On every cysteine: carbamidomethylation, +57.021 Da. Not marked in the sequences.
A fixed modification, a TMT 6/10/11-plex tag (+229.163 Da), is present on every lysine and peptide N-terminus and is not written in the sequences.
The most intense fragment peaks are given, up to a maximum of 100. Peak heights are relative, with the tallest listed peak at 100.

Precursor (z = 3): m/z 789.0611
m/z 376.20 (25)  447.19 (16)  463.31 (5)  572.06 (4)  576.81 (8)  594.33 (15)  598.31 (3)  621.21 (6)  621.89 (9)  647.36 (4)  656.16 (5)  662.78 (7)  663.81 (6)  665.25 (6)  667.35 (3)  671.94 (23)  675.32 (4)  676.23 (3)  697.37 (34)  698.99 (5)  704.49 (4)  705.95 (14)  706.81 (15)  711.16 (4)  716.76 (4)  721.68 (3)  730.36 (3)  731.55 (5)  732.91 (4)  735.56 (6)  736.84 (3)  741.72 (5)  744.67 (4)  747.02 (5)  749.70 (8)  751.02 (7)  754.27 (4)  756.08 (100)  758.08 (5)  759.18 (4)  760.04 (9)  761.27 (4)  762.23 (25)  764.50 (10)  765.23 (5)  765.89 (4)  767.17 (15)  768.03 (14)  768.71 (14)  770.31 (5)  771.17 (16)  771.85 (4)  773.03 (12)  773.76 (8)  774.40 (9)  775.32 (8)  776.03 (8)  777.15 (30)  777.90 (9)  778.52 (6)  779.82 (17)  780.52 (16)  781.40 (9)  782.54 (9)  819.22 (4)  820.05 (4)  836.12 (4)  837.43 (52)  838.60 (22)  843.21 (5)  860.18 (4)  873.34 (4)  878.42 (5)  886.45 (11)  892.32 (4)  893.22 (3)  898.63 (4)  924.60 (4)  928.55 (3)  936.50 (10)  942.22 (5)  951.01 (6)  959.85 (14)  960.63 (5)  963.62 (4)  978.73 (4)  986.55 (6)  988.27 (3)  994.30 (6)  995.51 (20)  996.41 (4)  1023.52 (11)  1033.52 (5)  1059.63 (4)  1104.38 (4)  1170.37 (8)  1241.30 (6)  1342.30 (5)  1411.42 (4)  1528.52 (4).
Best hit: LACTSCTFATSVGDAM[Oxidation]AK (prob. 99%)
Elemental formula: C93[13C]8H167N23[15N]2O33S3
Precursor mass error: +3.6 ppm
Backbone bonds with an ion: 9 of 17
Protein match: Pogo transposable element with ZNF domain (Pogz, Q8BZH4)
Protein's organism: Mus musculus
Residues whose order the peaks leave open: L1-T4, S5-F8, A9-S11
Peak identities: 756.08 is b12-H2O²⁺; 837.43 is y6; 376.20 is y1; 762.23 is b5 or y5-H2O; 671.94 is y11²⁺ or b10²⁺; 838.60 is y6 M+1; 995.51 is b17²⁺ or a7; 780.52 is y5; 447.19 is y2; 594.33 is y3; 959.85 is b16²⁺; 1023.52 is y8 or b7; 886.45 is b15²⁺; 936.50 is y7; 781.40 is y5 M+1; 665.25 is y4; 675.32 is b4; 598.31 is y10²⁺

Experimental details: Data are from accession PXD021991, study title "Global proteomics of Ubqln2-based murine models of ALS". Species listed for the study: Homo sapiens and Mus musculus. Recorded for this sample: material: hippocampus; tmt channels: Ubqln2 knockout and wild type littermates mixed; method: TMT10-plex SPS-MS3, Orbitrap Fusion; fraction: 1. Enzyme used for proteolysis: trypsin. The data were collected using CID fragmentation. Fragments were measured at unit resolution, so match them within 0.5 m/z.